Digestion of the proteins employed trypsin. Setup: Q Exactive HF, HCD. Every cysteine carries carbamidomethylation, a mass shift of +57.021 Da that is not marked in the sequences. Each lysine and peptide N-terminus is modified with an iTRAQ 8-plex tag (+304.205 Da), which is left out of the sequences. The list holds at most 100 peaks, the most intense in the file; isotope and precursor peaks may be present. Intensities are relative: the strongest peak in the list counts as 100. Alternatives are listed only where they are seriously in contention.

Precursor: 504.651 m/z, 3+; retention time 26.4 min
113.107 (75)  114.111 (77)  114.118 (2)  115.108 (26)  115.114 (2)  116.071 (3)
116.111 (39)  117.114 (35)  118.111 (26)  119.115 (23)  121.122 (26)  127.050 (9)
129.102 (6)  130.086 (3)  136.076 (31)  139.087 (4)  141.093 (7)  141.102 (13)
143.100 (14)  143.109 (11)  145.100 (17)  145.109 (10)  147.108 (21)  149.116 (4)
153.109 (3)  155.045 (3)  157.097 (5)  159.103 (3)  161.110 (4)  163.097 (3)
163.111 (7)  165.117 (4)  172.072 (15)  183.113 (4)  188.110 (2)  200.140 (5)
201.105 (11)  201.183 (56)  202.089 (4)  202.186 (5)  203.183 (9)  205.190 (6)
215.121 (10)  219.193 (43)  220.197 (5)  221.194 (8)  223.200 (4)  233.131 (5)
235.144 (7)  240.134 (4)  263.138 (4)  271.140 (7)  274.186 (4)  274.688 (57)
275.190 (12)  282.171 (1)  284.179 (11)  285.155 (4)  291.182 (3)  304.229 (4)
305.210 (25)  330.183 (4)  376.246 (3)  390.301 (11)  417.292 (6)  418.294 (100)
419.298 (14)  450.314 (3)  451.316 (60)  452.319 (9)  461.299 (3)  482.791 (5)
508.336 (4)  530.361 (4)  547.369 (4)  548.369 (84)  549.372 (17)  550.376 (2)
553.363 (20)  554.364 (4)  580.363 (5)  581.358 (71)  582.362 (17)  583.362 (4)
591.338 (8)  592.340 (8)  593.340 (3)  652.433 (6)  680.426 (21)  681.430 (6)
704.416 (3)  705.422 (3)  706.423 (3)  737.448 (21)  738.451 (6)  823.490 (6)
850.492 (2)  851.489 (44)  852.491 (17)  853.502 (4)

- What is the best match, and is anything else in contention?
  LYVGNLPK [very high]

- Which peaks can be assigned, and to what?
  113.107 -> reporter, 114.111 -> reporter, 114.118 -> reporter, 115.108 -> reporter, 115.114 -> reporter, 116.111 -> reporter, 117.114 -> reporter, 118.111 -> reporter, 119.115 -> reporter, 121.122 -> reporter, 129.102 -> internal-VG-CO, 136.076 -> imm Y, 157.097 -> internal-VG, 172.072 -> internal-GN, 235.144 -> internal-YV-CO, 263.138 -> internal-YV, 271.140 -> internal-VGN, 274.688 -> y2++, 275.190 -> y2++ iso1, 285.155 -> internal-GNL, 305.210 -> cleaved tag, 390.301 -> a1+, 418.294 -> b1+, 419.298 -> b1+ iso1, 451.316 -> y1+, 452.319 -> y1+ iso1, 530.361 -> y2-H2O+, 548.369 -> y2+, 549.372 -> y2+ iso1, 550.376 -> y2+ iso2, 553.363 -> a2+, 554.364 -> a2+ iso1, 581.358 -> b2+, 582.362 -> b2+ iso1, 583.362 -> b2+ iso2, 652.433 -> a3+, 680.426 -> b3+, 681.430 -> b3+ iso1, 737.448 -> b4+, 738.451 -> b4+ iso1, 823.490 -> a5+, 851.489 -> b5+, 852.491 -> b5+ iso1

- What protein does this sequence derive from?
  RNA-binding protein (MAE_02510, B0JM56), residues 5 to 12.

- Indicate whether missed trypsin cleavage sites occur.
  Zero.

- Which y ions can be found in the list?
  y1 and y2.